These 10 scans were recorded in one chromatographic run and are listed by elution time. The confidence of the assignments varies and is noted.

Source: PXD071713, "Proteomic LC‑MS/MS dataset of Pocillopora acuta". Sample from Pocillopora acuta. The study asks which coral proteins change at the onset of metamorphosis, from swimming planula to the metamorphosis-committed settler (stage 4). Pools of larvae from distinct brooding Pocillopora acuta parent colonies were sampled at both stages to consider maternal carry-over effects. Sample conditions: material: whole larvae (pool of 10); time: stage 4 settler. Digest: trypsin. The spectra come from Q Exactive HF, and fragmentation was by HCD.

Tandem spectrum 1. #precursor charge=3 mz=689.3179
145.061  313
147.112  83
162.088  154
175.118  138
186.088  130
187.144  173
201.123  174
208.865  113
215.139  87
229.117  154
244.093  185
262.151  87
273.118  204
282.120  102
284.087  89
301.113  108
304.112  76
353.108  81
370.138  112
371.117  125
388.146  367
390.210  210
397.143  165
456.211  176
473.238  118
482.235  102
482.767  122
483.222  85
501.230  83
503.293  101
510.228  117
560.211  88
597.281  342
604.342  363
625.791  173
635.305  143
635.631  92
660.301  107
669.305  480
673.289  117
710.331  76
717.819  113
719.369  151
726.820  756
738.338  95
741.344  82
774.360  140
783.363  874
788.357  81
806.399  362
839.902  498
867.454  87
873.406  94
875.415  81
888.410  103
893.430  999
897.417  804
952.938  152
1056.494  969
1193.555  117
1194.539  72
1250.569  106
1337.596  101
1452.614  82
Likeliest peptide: SGQDLLDSGHYSSDTIQSR, high, 99%
Molecular formula: C84H132N26O35; Calculated mass: 2064.9348 Da; Precursor error: -1.4 ppm; Bonds covered: 17 of 18
Ions assigned:
145.061  313 "b2"
147.112  83 "?"
162.088  154 "?"
175.118  138 "y1"
186.088  130 "internal-GQ"
187.144  173 "internal-TI-CO"
201.123  174 "internal-DL-CO"
208.865  113 "?"
215.139  87 "internal-TI"
229.117  154 "internal-DL"
244.093  185 "internal-QD"
262.151  87 "y2"
273.118  204 "b3"
282.120  102 "internal-SGH"
284.087  89 "?"
301.113  108 "internal-GQD"
304.112  76 "internal-SDT"
353.108  81 "?"
370.138  112 "b4-H2O"
371.117  125 "b4-NH3"
388.146  367 "b4"
390.210  210 "y3"
397.143  165 "internal-DSGH"
456.211  176 "?"
473.238  118 "a5"
482.235  102 "?"
482.767  122 "?"
483.222  85 "b5-H2O"
501.230  83 "b5"
503.293  101 "y4"
510.228  117 "?"
560.211  88 "?"
597.281  342 "y10++"
604.342  363 "y5"
625.791  173 "y11++"
635.305  143 "?"
635.631  92 "?"
660.301  107 "y12-H2O++"
669.305  480 "y12++"
673.289  117 "?"
710.331  76 "?"
717.819  113 "y13-H2O++"
719.369  151 "y6"
726.820  756 "y13++"
738.338  95 "?"
741.344  82 "?"
774.360  140 "y14-H2O++"
783.363  874 "y14++"
788.357  81 "?"
806.399  362 "y7"
839.902  498 "y15++"
867.454  87 "?"
873.406  94 "?"
875.415  81 "y8-H2O"
888.410  103 "y16-H2O++"
893.430  999 "y8"
897.417  804 "y16++"
952.938  152 "y17-NH3++"
1056.494  969 "y9"
1193.555  117 "y10"
1194.539  72 "?"
1250.569  106 "y11"
1337.596  101 "y12"
1452.614  82 "?"

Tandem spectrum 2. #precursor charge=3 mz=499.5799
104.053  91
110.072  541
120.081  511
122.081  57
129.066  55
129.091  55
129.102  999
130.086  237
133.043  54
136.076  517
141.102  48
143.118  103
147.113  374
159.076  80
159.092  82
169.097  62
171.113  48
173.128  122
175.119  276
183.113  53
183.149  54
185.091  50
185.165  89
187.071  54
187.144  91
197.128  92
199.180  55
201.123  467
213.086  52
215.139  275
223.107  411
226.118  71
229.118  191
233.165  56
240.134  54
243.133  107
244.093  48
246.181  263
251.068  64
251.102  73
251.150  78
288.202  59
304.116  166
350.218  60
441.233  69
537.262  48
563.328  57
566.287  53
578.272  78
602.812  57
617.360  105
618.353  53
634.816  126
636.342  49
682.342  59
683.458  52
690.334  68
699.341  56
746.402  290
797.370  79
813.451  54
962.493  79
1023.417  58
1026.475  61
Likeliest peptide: VELEDQFM[Oxidation]KDVK, high, 99%
Molecular formula: C65H105N15O23S; Calculated mass: 1495.7228 Da; Precursor error: -3.3 ppm; Bonds covered: 7 of 11; Source protein: AB hydrolase-1 domain-containing protein (pdam_00011202, A0A3M6TSH4)
Ions assigned:
104.053  91 "Imm-M"
110.072  541 "?"
120.081  511 "Imm-F"
122.081  57 "?"
129.066  55 "?"
129.091  55 "?"
129.102  999 "y1-H2O"
130.086  237 "y1-NH3"
133.043  54 "?"
136.076  517 "?"
141.102  48 "?"
143.118  103 "?"
147.113  374 "y1"
159.076  80 "?"
159.092  82 "?"
169.097  62 "?"
171.113  48 "?"
173.128  122 "?"
175.119  276 "?"
183.113  53 "?"
183.149  54 "?"
185.091  50 "?"
185.165  89 "?"
187.071  54 "?"
187.144  91 "?"
197.128  92 "?"
199.180  55 "?"
201.123  467 "a2"
213.086  52 "?"
215.139  275 "?"
223.107  411 "?"
226.118  71 "?"
229.118  191 "b2"
233.165  56 "?"
240.134  54 "?"
243.133  107 "?"
244.093  48 "?"
246.181  263 "y2"
251.068  64 "?"
251.102  73 "?"
251.150  78 "?"
288.202  59 "?"
304.116  166 "?"
350.218  60 "?"
441.233  69 "?"
537.262  48 "?"
563.328  57 "?"
566.287  53 "?"
578.272  78 "y9++"
602.812  57 "y10-CH4SO++"
617.360  105 "?"
618.353  53 "?"
634.816  126 "y10++"
636.342  49 "y5"
682.342  59 "?"
683.458  52 "?"
690.334  68 "y11-H2O++"
699.341  56 "y11++"
746.402  290 "?"
797.370  79 "?"
813.451  54 "?"
962.493  79 "y8-CH4SO"
1023.417  58 "?"
1026.475  61 "y8"

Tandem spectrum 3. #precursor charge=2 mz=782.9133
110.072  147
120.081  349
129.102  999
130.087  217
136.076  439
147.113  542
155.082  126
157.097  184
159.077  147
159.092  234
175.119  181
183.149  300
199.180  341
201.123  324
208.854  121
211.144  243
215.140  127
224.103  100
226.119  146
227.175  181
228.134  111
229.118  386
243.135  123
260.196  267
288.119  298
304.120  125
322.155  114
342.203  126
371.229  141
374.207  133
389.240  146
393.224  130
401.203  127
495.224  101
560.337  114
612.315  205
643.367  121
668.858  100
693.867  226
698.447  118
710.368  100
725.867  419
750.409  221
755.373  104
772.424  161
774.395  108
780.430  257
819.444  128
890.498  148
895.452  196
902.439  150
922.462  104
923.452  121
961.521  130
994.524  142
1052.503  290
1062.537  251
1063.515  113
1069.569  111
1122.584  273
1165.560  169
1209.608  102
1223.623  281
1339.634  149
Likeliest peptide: DLLTGAVDHHIAFR, high, 99%
Molecular formula: C70H109N21O20; Calculated mass: 1563.8158 Da; Precursor error: -2.4 ppm; Bonds covered: 9 of 13
Ions assigned:
110.072  147 "Imm-H"
120.081  349 "Imm-F"
129.102  999 "?"
130.087  217 "?"
136.076  439 "?"
147.113  542 "?"
155.082  126 "?"
157.097  184 "?"
159.077  147 "?"
159.092  234 "?"
175.119  181 "y1"
183.149  300 "?"
199.180  341 "?"
201.123  324 "a2"
208.854  121 "?"
211.144  243 "?"
215.140  127 "?"
224.103  100 "?"
226.119  146 "?"
227.175  181 "?"
228.134  111 "internal-GAV"
229.118  386 "b2"
243.135  123 "?"
260.196  267 "?"
288.119  298 "?"
304.120  125 "?"
322.155  114 "?"
342.203  126 "b3"
371.229  141 "?"
374.207  133 "?"
389.240  146 "?"
393.224  130 "y3"
401.203  127 "?"
495.224  101 "?"
560.337  114 "?"
612.315  205 "y11++"
643.367  121 "y5"
668.858  100 "y12++"
693.867  226 "?"
698.447  118 "?"
710.368  100 "?"
725.867  419 "?"
750.409  221 "?"
755.373  104 "?"
772.424  161 "?"
774.395  108 "precursor-NH3++"
780.430  257 "y6"
819.444  128 "?"
890.498  148 "?"
895.452  196 "y7"
902.439  150 "?"
922.462  104 "b9"
923.452  121 "?"
961.521  130 "?"
994.524  142 "y8"
1052.503  290 "?"
1062.537  251 "?"
1063.515  113 "?"
1069.569  111 "?"
1122.584  273 "y10"
1165.560  169 "?"
1209.608  102 "?"
1223.623  281 "y11"
1339.634  149 "?"

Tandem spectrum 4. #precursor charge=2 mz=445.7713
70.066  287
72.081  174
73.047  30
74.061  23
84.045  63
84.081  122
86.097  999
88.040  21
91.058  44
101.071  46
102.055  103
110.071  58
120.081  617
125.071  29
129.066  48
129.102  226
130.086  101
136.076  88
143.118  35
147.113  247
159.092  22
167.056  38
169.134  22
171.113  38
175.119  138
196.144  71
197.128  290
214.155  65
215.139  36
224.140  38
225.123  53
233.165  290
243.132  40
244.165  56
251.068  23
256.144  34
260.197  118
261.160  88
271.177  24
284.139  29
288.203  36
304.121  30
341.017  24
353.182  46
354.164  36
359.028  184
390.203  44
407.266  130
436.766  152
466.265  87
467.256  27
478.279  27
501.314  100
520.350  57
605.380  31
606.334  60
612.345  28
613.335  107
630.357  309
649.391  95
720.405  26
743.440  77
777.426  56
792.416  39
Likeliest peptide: QIEIFLK, high, 99%
Molecular formula: C43H71N9O11; Calculated mass: 889.5273 Da; Precursor error: +0.8 ppm; Bonds covered: 5 of 6
Ions assigned:
70.066  287 "?"
72.081  174 "?"
73.047  30 "?"
74.061  23 "?"
84.045  63 "Imm-E-H2O"
84.081  122 "Imm-K-NH3"
86.097  999 "Imm-L/I"
88.040  21 "?"
91.058  44 "?"
101.071  46 "a1"
102.055  103 "Imm-E"
110.071  58 "?"
120.081  617 "Imm-F"
125.071  29 "?"
129.066  48 "?"
129.102  226 "y1-H2O"
130.086  101 "y1-NH3"
136.076  88 "?"
143.118  35 "?"
147.113  247 "y1"
159.092  22 "?"
167.056  38 "?"
169.134  22 "?"
171.113  38 "?"
175.119  138 "?"
196.144  71 "?"
197.128  290 "?"
214.155  65 "a2"
215.139  36 "internal-IE-CO"
224.140  38 "b2-H2O"
225.123  53 "b2-NH3"
233.165  290 "internal-IF-CO"
243.132  40 "internal-IE"
244.165  56 "?"
251.068  23 "?"
256.144  34 "?"
260.197  118 "y2"
261.160  88 "internal-IF"
271.177  24 "?"
284.139  29 "?"
288.203  36 "?"
304.121  30 "?"
341.017  24 "?"
353.182  46 "b3-H2O"
354.164  36 "b3-NH3"
359.028  184 "?"
390.203  44 "internal-EIF"
407.266  130 "y3"
436.766  152 "precursor-H2O++"
466.265  87 "b4-H2O"
467.256  27 "?"
478.279  27 "?"
501.314  100 "?"
520.350  57 "y4"
605.380  31 "?"
606.334  60 "?"
612.345  28 "?"
613.335  107 "b5-H2O"
630.357  309 "?"
649.391  95 "y5"
720.405  26 "?"
743.440  77 "?"
777.426  56 "?"
792.416  39 "?"

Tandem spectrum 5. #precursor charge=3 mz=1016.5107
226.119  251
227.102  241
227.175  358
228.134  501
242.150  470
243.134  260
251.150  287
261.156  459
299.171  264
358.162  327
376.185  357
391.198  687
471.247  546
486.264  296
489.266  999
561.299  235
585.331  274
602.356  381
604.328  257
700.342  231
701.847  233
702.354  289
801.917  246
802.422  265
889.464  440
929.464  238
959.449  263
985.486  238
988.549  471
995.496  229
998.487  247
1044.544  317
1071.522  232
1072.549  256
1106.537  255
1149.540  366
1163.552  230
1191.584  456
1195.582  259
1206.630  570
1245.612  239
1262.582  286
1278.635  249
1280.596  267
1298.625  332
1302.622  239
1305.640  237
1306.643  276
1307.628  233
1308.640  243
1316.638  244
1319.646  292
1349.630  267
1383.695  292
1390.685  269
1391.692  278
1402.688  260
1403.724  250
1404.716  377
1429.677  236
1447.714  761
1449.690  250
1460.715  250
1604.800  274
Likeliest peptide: KILHGEYDHLPEVAFYM[Oxidation]VGDISEAVAK, low, 60%
Ions assigned:
226.119  251 "?"
227.102  241 "?"
227.175  358 "?"
228.134  501 "?"
242.150  470 "?"
243.134  260 "?"
251.150  287 "?"
261.156  459 "?"
299.171  264 "?"
358.162  327 "?"
376.185  357 "?"
391.198  687 "?"
471.247  546 "?"
486.264  296 "y10-NH3++"
489.266  999 "?"
561.299  235 "?"
585.331  274 "?"
602.356  381 "?"
604.328  257 "y6"
700.342  231 "?"
701.847  233 "?"
702.354  289 "?"
801.917  246 "b14++"
802.422  265 "b14++ isotope"
889.464  440 "y9"
929.464  238 "?"
959.449  263 "?"
985.486  238 "?"
988.549  471 "y10"
995.496  229 "?"
998.487  247 "?"
1044.544  317 "?"
1071.522  232 "b18-NH3++"
1072.549  256 "?"
1106.537  255 "?"
1149.540  366 "?"
1163.552  230 "?"
1191.584  456 "?"
1195.582  259 "?"
1206.630  570 "b10"
1245.612  239 "?"
1262.582  286 "?"
1278.635  249 "?"
1280.596  267 "y12-H2O"
1298.625  332 "y12"
1302.622  239 "?"
1305.640  237 "?"
1306.643  276 "?"
1307.628  233 "?"
1308.640  243 "?"
1316.638  244 "?"
1319.646  292 "?"
1349.630  267 "?"
1383.695  292 "?"
1390.685  269 "?"
1391.692  278 "?"
1402.688  260 "?"
1403.724  250 "?"
1404.716  377 "?"
1429.677  236 "?"
1447.714  761 "?"
1449.690  250 "?"
1460.715  250 "?"
1604.800  274 "?"

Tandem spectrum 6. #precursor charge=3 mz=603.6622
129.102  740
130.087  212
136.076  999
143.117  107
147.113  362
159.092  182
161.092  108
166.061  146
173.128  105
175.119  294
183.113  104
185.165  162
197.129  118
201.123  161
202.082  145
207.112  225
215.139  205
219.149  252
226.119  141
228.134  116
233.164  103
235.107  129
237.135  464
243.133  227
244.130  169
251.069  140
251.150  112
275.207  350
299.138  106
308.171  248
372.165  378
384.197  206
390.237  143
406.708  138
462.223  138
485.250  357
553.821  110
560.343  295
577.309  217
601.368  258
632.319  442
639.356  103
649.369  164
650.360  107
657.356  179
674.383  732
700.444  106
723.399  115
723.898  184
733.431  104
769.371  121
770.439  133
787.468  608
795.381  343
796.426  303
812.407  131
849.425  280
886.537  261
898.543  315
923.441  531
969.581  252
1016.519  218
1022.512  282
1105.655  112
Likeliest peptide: SFHIFYQVLNGLDKK, high, 99%
Molecular formula: C86H129N21O22; Calculated mass: 1807.9621 Da; Precursor error: +1.5 ppm; Bonds covered: 12 of 14
Ions assigned:
129.102  740 "y1-H2O"
130.087  212 "y1-NH3"
136.076  999 "Imm-Y"
143.117  107 "?"
147.113  362 "y1"
159.092  182 "?"
161.092  108 "?"
166.061  146 "?"
173.128  105 "?"
175.119  294 "?"
183.113  104 "?"
185.165  162 "?"
197.129  118 "?"
201.123  161 "?"
202.082  145 "?"
207.112  225 "a2"
215.139  205 "?"
219.149  252 "?"
226.119  141 "?"
228.134  116 "internal-QV"
233.164  103 "?"
235.107  129 "b2"
237.135  464 "?"
243.133  227 "?"
244.130  169 "internal-DK"
251.069  140 "?"
251.150  112 "internal-HI"
275.207  350 "y2"
299.138  106 "?"
308.171  248 "?"
372.165  378 "b3"
384.197  206 "?"
390.237  143 "y3"
406.708  138 "?"
462.223  138 "b7++"
485.250  357 "b4"
553.821  110 "?"
560.343  295 "y5"
577.309  217 "?"
601.368  258 "?"
632.319  442 "b5"
639.356  103 "?"
649.369  164 "?"
650.360  107 "?"
657.356  179 "y6-NH3"
674.383  732 "y6"
700.444  106 "?"
723.399  115 "?"
723.898  184 "?"
733.431  104 "?"
769.371  121 "?"
770.439  133 "y7-NH3"
787.468  608 "y7"
795.381  343 "b6"
796.426  303 "?"
812.407  131 "?"
849.425  280 "?"
886.537  261 "y8"
898.543  315 "?"
923.441  531 "b7"
969.581  252 "?"
1016.519  218 "?"
1022.512  282 "b8"
1105.655  112 "?"

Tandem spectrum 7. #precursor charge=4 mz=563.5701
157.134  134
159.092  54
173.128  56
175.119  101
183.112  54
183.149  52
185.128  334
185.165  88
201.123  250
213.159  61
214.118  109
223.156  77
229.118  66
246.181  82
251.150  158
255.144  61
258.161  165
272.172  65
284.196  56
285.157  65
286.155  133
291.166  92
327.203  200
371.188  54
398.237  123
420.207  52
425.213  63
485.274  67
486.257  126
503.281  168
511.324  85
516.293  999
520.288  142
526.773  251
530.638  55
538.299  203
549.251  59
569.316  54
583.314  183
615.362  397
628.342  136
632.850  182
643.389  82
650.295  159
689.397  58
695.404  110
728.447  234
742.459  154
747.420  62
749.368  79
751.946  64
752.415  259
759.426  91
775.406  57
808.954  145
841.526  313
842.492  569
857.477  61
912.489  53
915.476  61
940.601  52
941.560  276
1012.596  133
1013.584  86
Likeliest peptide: HLSSLPLAIRPFGIVTEESGK, fairly high, 90%
Molecular formula: C102H167N27O30; Calculated mass: 2250.2372 Da; Precursor error: +6.2 ppm; Bonds covered: 11 of 20
Ions assigned:
157.134  134 "?"
159.092  54 "?"
173.128  56 "?"
175.119  101 "?"
183.112  54 "?"
183.149  52 "?"
185.128  334 "?"
185.165  88 "?"
201.123  250 "?"
213.159  61 "?"
214.118  109 "?"
223.156  77 "a2"
229.118  66 "?"
246.181  82 "?"
251.150  158 "b2"
255.144  61 "?"
258.161  165 "?"
272.172  65 "?"
284.196  56 "?"
285.157  65 "?"
286.155  133 "?"
291.166  92 "y3"
327.203  200 "?"
371.188  54 "?"
398.237  123 "?"
420.207  52 "y4"
425.213  63 "b4"
485.274  67 "?"
486.257  126 "?"
503.281  168 "?"
511.324  85 "?"
516.293  999 "?"
520.288  142 "b5-H2O"
526.773  251 "?"
530.638  55 "?"
538.299  203 "b5"
549.251  59 "y5"
569.316  54 "?"
583.314  183 "?"
615.362  397 "?"
628.342  136 "?"
632.850  182 "?"
643.389  82 "?"
650.295  159 "y6"
689.397  58 "?"
695.404  110 "b13++"
728.447  234 "?"
742.459  154 "?"
747.420  62 "?"
749.368  79 "y7"
751.946  64 "b14++"
752.415  259 "y14++"
759.426  91 "?"
775.406  57 "?"
808.954  145 "y15++"
841.526  313 "?"
842.492  569 "?"
857.477  61 "y16++"
912.489  53 "?"
915.476  61 "?"
940.601  52 "?"
941.560  276 "?"
1012.596  133 "?"
1013.584  86 "?"

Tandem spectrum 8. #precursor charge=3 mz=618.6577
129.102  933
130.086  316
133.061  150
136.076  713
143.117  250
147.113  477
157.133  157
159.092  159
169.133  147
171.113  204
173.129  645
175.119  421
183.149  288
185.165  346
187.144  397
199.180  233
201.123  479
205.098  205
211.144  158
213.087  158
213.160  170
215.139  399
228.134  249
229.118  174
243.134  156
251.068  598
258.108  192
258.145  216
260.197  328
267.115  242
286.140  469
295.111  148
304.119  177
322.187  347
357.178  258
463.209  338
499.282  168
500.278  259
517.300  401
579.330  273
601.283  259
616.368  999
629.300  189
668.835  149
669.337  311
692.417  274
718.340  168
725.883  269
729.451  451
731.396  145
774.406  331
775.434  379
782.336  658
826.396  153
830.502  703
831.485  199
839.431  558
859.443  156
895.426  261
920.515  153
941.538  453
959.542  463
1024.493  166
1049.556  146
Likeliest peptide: M[Oxidation]FTKEEIETLVQEIK, high, 99%
Molecular formula: C82H136N18O28S; Calculated mass: 1852.9492 Da; Precursor error: +1.1 ppm; Bonds covered: 9 of 14
Ions assigned:
129.102  933 "y1-H2O"
130.086  316 "y1-NH3"
133.061  150 "?"
136.076  713 "?"
143.117  250 "?"
147.113  477 "y1"
157.133  157 "?"
159.092  159 "?"
169.133  147 "?"
171.113  204 "?"
173.129  645 "?"
175.119  421 "?"
183.149  288 "?"
185.165  346 "?"
187.144  397 "?"
199.180  233 "?"
201.123  479 "?"
205.098  205 "?"
211.144  158 "?"
213.087  158 "?"
213.160  170 "?"
215.139  399 "?"
228.134  249 "?"
229.118  174 "?"
243.134  156 "?"
251.068  598 "?"
258.108  192 "?"
258.145  216 "?"
260.197  328 "y2"
267.115  242 "a2"
286.140  469 "?"
295.111  148 "b2"
304.119  177 "?"
322.187  347 "?"
357.178  258 "internal-VQE"
463.209  338 "?"
499.282  168 "?"
500.278  259 "?"
517.300  401 "y4"
579.330  273 "?"
601.283  259 "?"
616.368  999 "y5"
629.300  189 "?"
668.835  149 "?"
669.337  311 "b11++"
692.417  274 "?"
718.340  168 "b6-CH4SO"
725.883  269 "?"
729.451  451 "y6"
731.396  145 "?"
774.406  331 "?"
775.434  379 "?"
782.336  658 "b6"
826.396  153 "?"
830.502  703 "y7"
831.485  199 "?"
839.431  558 "?"
859.443  156 "?"
895.426  261 "b7"
920.515  153 "?"
941.538  453 "y8-H2O"
959.542  463 "y8"
1024.493  166 "?"
1049.556  146 "?"

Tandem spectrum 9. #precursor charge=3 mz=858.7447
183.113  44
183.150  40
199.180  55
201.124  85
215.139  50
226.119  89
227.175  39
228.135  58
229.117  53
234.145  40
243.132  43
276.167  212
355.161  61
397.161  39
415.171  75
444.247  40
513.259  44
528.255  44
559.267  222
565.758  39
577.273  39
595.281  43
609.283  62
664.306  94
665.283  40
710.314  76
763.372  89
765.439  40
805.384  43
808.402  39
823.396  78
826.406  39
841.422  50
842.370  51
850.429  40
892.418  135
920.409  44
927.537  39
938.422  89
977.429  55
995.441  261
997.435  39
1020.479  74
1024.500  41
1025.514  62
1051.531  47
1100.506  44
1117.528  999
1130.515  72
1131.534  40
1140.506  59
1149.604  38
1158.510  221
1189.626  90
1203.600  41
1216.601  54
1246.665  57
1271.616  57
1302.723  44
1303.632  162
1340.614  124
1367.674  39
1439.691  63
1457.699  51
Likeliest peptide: ESHGALDIDGYISVPQEVSWDTR, high, 99%
Molecular formula: C112H168N30O40; Calculated mass: 2573.2034 Da; Precursor error: +3.4 ppm; Bonds covered: 15 of 22
Ions assigned:
183.113  44 "internal-IS-H2O"
183.150  40 "?"
199.180  55 "?"
201.124  85 "internal-IS"
215.139  50 "?"
226.119  89 "internal-PQ"
227.175  39 "?"
228.135  58 "?"
229.117  53 "internal-LD"
234.145  40 "?"
243.132  43 "?"
276.167  212 "y2"
355.161  61 "internal-PQE"
397.161  39 "?"
415.171  75 "?"
444.247  40 "?"
513.259  44 "?"
528.255  44 "?"
559.267  222 "y9++"
565.758  39 "?"
577.273  39 "y4"
595.281  43 "b6"
609.283  62 "?"
664.306  94 "y5"
665.283  40 "?"
710.314  76 "b7"
763.372  89 "y6"
765.439  40 "?"
805.384  43 "b8-H2O"
808.402  39 "?"
823.396  78 "b8"
826.406  39 "?"
841.422  50 "?"
842.370  51 "?"
850.429  40 "?"
892.418  135 "y7"
920.409  44 "b9-H2O"
927.537  39 "?"
938.422  89 "b9"
977.429  55 "b10-H2O"
995.441  261 "b10"
997.435  39 "?"
1020.479  74 "y8"
1024.500  41 "?"
1025.514  62 "?"
1051.531  47 "?"
1100.506  44 "y9-NH3"
1117.528  999 "y9"
1130.515  72 "a11"
1131.534  40 "?"
1140.506  59 "b11-H2O"
1149.604  38 "?"
1158.510  221 "b11"
1189.626  90 "?"
1203.600  41 "?"
1216.601  54 "y10"
1246.665  57 "?"
1271.616  57 "?"
1302.723  44 "?"
1303.632  162 "y11"
1340.614  124 "b13-H2O"
1367.674  39 "?"
1439.691  63 "b14-H2O"
1457.699  51 "b14"

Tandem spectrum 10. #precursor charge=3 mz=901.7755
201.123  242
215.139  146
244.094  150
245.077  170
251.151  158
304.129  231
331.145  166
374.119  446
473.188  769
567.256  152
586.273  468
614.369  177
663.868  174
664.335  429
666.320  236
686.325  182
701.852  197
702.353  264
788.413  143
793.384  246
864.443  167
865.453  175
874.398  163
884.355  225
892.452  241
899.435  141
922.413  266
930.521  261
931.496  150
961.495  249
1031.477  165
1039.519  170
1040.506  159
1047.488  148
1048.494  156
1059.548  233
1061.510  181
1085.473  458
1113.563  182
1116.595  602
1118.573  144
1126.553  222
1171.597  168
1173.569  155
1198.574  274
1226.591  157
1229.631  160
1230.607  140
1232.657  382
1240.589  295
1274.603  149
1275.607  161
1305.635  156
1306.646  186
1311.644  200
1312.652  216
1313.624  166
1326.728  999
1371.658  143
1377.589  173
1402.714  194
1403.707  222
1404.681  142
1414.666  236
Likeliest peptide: SHQDVVSMFQAM[Oxidation]PIGESVELEVVR, medium, 70%; alternatively SHQDVVSM[Oxidation]FQAMPIGESVELEVVR, very low, 20%
These differ only in where the modification sits.
Ions assigned under the best match:
201.123  242 "?"
215.139  146 "?"
244.094  150 "?"
245.077  170 "?"
251.151  158 "?"
304.129  231 "?"
331.145  166 "?"
374.119  446 "?"
473.188  769 "?"
567.256  152 "b5"
586.273  468 "?"
614.369  177 "?"
663.868  174 "y12++"
664.335  429 "?"
666.320  236 "b6"
686.325  182 "?"
701.852  197 "?"
702.353  264 "?"
788.413  143 "?"
793.384  246 "?"
864.443  167 "?"
865.453  175 "?"
874.398  163 "?"
884.355  225 "?"
892.452  241 "?"
899.435  141 "?"
922.413  266 "b17-NH3++"
930.521  261 "y8"
931.496  150 "?"
961.495  249 "?"
1031.477  165 "b9"
1039.519  170 "?"
1040.506  159 "?"
1047.488  148 "?"
1048.494  156 "?"
1059.548  233 "y9"
1061.510  181 "?"
1085.473  458 "?"
1113.563  182 "?"
1116.595  602 "y10"
1118.573  144 "y20++"
1126.553  222 "?"
1171.597  168 "?"
1173.569  155 "?"
1198.574  274 "?"
1226.591  157 "?"
1229.631  160 "?"
1230.607  140 "?"
1232.657  382 "?"
1240.589  295 "?"
1274.603  149 "?"
1275.607  161 "?"
1305.635  156 "?"
1306.646  186 "?"
1311.644  200 "?"
1312.652  216 "?"
1313.624  166 "?"
1326.728  999 "y12"
1371.658  143 "?"
1377.589  173 "b12"
1402.714  194 "?"
1403.707  222 "?"
1404.681  142 "?"
1414.666  236 "?"